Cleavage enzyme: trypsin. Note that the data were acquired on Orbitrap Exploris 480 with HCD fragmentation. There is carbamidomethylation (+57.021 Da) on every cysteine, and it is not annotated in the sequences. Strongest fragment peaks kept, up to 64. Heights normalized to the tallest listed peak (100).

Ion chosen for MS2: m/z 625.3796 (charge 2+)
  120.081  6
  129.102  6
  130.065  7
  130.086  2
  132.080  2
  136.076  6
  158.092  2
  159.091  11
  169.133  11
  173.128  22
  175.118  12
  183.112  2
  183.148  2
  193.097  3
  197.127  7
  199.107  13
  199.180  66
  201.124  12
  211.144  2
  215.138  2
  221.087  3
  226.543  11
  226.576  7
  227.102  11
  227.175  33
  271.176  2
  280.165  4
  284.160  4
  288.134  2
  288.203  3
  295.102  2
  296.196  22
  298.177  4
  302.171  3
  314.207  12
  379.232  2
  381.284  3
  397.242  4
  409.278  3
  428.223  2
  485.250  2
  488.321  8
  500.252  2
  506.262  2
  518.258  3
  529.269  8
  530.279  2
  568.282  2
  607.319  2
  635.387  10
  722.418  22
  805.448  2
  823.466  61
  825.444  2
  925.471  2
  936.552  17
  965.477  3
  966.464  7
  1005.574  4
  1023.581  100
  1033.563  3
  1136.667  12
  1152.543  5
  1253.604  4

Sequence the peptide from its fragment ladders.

Neutral precursor mass: 1248.745 Da, from m/z 625.3796 at charge 2+.

y ladder, read from the C-terminal end, beginning with water plus a proton (19.018):
y1 175.118: +156.100 = R
y2 288.203: +113.085 = L/I
y4 488.321: +200.118 = a mass that would fit L/I + S, or T + V
y5 635.387: +147.066 = F
y6 722.418: +87.031 = S
y7 823.466: +101.048 = T
y8 936.552: +113.086 = L/I
y9 1023.581: +87.029 = S
y10 1136.667: +113.086 = L/I
How far from the last y ion to MH+? 113.08 = L/I

The b ions, taken from the N-terminus, build up from a proton (1.007):
b2 227.175: +226.168 = tentatively L/I + L/I
b3 314.207: +87.032 = S

From these steps alone: LLSLTSF<gap 200.118>LR. I and L are not distinguished.

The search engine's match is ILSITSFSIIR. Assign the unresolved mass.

200.118 = SI (calculated 200.116)
Calculated mass 1248.744 Da; observed 1248.745 Da.

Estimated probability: 0.99
Fragment ions:
120.081 → imm F
158.092 → y1-NH3+
173.128 → internal-LS-CO
175.118 → y1+
183.112 → internal-LS-H2O
197.127 → internal-IT-H2O
199.180 → a2+
201.124 → internal-LS
215.138 → internal-IT
227.175 → b2+
271.176 → y2-NH3+
284.160 → internal-SIT-H2O
288.203 → y2+
296.196 → b3-H2O+
302.171 → internal-SIT
314.207 → b3+
409.278 → b4-H2O+
488.321 → y4+
635.387 → y5+
722.418 → y6+
805.448 → y7-H2O+
823.466 → y7+
936.552 → y8+
1005.574 → y9-H2O+
1023.581 → y9+
1136.667 → y10+